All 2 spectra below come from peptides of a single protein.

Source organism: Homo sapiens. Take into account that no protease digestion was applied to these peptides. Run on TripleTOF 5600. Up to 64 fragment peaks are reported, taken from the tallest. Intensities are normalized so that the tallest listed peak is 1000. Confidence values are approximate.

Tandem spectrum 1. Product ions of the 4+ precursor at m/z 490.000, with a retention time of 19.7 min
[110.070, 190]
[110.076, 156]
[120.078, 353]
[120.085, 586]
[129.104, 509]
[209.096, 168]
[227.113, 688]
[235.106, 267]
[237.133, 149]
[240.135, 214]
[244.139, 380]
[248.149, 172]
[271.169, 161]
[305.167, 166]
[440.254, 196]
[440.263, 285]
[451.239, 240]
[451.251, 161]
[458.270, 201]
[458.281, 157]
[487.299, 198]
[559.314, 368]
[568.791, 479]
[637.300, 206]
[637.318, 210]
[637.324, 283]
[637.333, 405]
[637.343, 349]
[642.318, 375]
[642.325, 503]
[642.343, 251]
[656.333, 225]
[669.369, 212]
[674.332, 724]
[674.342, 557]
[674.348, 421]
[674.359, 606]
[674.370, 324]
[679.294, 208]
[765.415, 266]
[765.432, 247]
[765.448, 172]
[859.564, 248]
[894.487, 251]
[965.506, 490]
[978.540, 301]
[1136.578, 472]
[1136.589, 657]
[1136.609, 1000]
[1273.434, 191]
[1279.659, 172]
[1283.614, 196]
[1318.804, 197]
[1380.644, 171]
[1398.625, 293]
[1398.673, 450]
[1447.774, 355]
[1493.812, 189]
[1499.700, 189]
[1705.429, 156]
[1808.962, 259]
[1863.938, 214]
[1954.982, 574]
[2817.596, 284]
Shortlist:
  SRLTTDFGNAEKTDRFV (0.99)
Interpreted peaks: 637.333 y5, 765.432 y6, 965.506 y8, 1136.578 y10, 568.791 y10++, 1283.614 y11, 642.325 y11++, 1398.673 y12, 1499.700 y13, 244.139 b2, 458.270 b4, 559.314 b5, 674.348 b6, 1380.644 y12-H2O, 227.113 b2-NH3, 440.263 b4-H2O, 656.333 b6-H2O, 120.078 immonium F

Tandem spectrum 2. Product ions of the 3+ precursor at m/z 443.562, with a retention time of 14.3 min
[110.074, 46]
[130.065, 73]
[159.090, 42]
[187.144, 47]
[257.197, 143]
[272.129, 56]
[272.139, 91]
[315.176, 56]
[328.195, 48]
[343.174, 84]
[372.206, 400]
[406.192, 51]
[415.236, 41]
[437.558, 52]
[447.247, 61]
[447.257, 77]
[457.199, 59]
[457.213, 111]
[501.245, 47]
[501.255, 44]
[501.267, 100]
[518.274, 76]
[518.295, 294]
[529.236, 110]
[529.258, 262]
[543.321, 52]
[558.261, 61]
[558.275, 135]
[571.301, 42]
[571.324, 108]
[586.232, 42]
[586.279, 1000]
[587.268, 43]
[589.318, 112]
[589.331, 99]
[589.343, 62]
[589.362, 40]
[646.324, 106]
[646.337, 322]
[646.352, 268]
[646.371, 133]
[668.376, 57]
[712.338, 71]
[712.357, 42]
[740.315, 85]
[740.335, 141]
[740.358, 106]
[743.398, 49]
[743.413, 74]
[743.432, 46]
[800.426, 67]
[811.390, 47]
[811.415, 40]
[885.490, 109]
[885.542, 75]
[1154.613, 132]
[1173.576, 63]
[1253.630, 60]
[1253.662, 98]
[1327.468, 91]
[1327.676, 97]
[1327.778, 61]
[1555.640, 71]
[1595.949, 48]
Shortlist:
  RDAWGPGAAKSGVG (0.99)
Interpreted peaks: 447.257 y5, 518.295 y6, 589.331 y7, 646.352 y8, 743.398 y9, 372.206 y9++, 800.426 y10, 272.139 b2, 343.174 b3, 529.258 b4, 586.279 b5, 740.358 b7, 811.390 b8, 406.192 b8++, 1253.630 b13, 501.267 y6-NH3, 571.324 y7-H2O, 315.176 a3, 501.255 a4, 558.275 a5, 712.357 a7, 437.558 precursor-H2O+++, 159.090 immonium W

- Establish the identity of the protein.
  Transferrin receptor protein 1 (TFRC, P02786).

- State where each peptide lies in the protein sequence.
  RDAWGPGAAKSGVG (409-422), SRLTTDFGNAEKTDRFV (654-670).

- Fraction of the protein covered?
  4%, that is 31 of 760 residues.